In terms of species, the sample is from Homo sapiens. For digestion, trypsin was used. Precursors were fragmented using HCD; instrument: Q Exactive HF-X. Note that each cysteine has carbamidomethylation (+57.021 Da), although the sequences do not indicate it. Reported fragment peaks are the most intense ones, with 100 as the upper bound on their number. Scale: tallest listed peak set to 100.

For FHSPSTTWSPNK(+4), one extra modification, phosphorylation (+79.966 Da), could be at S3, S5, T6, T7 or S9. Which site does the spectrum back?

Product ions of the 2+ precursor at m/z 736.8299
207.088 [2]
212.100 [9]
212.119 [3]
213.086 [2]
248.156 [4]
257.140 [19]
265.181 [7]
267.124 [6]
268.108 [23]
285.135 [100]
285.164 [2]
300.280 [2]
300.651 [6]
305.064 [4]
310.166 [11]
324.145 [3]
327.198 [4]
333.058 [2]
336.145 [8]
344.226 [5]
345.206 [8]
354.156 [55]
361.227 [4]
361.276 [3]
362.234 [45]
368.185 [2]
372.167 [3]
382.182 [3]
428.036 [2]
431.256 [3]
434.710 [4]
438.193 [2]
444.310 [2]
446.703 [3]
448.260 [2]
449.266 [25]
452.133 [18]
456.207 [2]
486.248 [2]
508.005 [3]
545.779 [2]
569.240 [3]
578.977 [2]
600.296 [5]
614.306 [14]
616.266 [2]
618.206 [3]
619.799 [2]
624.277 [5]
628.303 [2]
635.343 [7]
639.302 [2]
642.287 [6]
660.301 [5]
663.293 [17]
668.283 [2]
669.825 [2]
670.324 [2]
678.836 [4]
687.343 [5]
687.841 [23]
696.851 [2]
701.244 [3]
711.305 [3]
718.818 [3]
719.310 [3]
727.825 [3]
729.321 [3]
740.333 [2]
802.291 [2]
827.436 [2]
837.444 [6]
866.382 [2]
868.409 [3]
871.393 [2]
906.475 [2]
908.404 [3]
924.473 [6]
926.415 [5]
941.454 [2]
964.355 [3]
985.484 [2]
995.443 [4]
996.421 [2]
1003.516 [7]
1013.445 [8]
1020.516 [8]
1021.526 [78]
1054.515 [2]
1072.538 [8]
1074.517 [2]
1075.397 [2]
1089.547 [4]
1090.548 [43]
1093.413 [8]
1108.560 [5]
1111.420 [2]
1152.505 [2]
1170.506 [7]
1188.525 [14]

The location is S3: FHS(ph)PSTTWSPNK(+4). Supporting ion data: b3 at 452.133, y8 at 924.473 and y9 at 1021.526. Fit: S3, not S5. Modification at S3 explains b3 at 452.133, y7 at 837.444 and y9 at 1021.526; modification at T6 does not. The signal assigned to b3 at 452.133, y7 at 837.444 and y9 at 1021.526 is compatible with S3 and not with T7.

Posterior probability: 99%
Interpreted peaks:
248.156 y2-NH3
257.140 a2
265.181 y2
267.124 b2-H2O
285.135 b2
305.064 int HS(ph)
344.226 y3-H2O
345.206 y3-NH3
354.156 b3-H3PO4
362.234 y3
431.256 y4-H2O
449.266 y4
452.133 b3
545.779 y10-H3PO4(2+)
614.306 y11-H3PO4(2+)
618.206 b5-H2O
635.343 y5
660.301 int PSTTWS
663.293 y11(2+)
687.841 p-H3PO4(2+)
727.825 p-H2O(2+)
740.333 b7-H3PO4
837.444 y7
924.473 y8
926.415 b8-H3PO4
1003.516 y9-H2O
1013.445 b9-H3PO4
1021.526 y9
1090.548 y10-H3PO4
1093.413 b9-H2O
1111.420 b9
1170.506 y10-H2O
1188.525 y10